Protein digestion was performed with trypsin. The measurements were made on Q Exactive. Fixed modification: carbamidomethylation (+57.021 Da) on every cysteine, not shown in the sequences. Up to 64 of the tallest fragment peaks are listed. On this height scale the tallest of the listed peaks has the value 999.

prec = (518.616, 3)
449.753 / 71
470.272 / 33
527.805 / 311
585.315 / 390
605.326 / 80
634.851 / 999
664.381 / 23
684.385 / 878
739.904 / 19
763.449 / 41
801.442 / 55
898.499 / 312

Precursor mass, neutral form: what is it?
Result 1552.826 Da; calc: (m/z − 1.00728) × 3.

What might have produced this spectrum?
GEVVDRPPVWLMR
Conf.: 99%

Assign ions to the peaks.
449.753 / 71 [y7^2]
470.272 / 33 [internal-VVDR]
527.805 / 311 [y8^2]
585.315 / 390 [y9^2]
605.326 / 80 [y4]
634.851 / 999 [y10^2]
664.381 / 23 [?]
684.385 / 878 [y11^2]
739.904 / 19 [y12-H2O^2]
763.449 / 41 [?]
801.442 / 55 [y6]
898.499 / 312 [y7]

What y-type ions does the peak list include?
y4, y6, y7, y8, y9, y10 and y11.

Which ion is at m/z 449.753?
m/z 449.753 = y7^2; the last 7 residues (PPVWLMR), charge 2+.